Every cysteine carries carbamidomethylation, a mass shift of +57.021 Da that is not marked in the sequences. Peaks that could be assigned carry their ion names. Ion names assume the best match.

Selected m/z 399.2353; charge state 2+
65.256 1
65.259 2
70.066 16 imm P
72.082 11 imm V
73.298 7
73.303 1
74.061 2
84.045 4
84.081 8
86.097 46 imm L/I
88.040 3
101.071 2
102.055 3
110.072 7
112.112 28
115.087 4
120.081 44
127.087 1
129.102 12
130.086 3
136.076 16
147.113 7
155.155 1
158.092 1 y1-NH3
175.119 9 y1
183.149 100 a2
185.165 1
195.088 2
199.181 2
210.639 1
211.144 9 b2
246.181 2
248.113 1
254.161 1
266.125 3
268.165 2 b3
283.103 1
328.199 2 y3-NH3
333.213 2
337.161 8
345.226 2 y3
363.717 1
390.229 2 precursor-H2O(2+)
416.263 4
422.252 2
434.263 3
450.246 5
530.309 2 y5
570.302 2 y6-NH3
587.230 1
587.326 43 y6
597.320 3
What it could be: {"LPGANAVR": "60%", "PLGIQNR": "20%"}
The fragments do not clearly separate these candidates.
Neutral mass: 796.456 Da

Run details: Organism of origin: Nematostella vectensis. Enzyme: trypsin. Spectra were recorded on Q Exactive using HCD fragmentation.